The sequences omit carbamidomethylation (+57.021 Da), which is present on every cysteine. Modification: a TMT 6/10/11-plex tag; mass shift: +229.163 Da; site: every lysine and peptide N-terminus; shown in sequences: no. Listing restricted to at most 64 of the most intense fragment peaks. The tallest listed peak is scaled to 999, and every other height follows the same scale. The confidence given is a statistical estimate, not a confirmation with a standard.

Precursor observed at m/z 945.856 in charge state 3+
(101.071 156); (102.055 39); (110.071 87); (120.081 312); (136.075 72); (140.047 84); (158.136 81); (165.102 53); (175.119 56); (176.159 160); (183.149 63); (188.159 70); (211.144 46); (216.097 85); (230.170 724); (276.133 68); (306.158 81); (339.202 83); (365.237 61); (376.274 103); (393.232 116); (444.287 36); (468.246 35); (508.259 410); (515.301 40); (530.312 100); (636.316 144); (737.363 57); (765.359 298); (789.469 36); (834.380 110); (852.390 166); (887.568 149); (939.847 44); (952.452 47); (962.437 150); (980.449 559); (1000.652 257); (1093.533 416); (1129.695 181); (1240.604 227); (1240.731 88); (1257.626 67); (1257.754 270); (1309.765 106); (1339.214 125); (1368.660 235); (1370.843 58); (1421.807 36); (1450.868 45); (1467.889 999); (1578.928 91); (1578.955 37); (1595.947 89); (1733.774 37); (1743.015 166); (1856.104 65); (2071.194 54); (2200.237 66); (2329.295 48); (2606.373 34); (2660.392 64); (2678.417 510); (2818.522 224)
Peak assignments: 376.274 y(1) +K; 530.312 y(3) +D(-h2o)G; 887.568 y(4) +K; 444.287 y(4)++; 1000.652 y(5) +L; 1129.695 y(6) +E; 1257.754 y(7) +Q; 1370.843 y(8) +I; 1467.889 y(9) +P; 1595.947 y(10) +Q; 1743.015 y(11) +F; 1856.104 y(12) +I; 2071.194 y(14) +SQ; 2200.237 y(15) +E; 393.232 b(1) +Y; 508.259 b(2) +D; 636.316 b(3) +Q; 765.359 b(4) +E; 852.390 b(5) +S; 980.449 b(6) +Q; 1093.533 b(7) +I; 1240.604 b(8) +F; 1368.660 b(9) +Q; 1240.731 y(7)-NH3; 1450.868 y(9)-NH3; 1578.928 y(10)-NH3; 789.469 y(10)-H2O++; 834.380 b(5)-H2O; 962.437 b(6)-H2O; 365.237 a(1); 737.363 a(4); 952.452 a(6); 939.847 parent-H2O+++; 183.149 int PI-CO; 211.144 int PI; 216.097 int SQ; 276.133 int FQ; 339.202 int QPI; 468.246 int PIQE; 101.071 imm Q; 102.055 imm E; 120.081 imm F; 136.075 imm Y; 230.170 cleaved tag
Proposed peptide: YDQESQIFQPIQELKD(-h2o)GK, fairly confident, 90%
Calculated mass: 2834.5423 Da | Share of listed intensity explained: 79% | Backbone bonds with an ion: 16 of 17 | Precursor neutral mass: 2834.546 Da

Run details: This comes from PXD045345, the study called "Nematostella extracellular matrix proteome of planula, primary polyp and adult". Organism of origin: Nematostella vectensis. Digestion enzyme: trypsin. The data come from Q Exactive.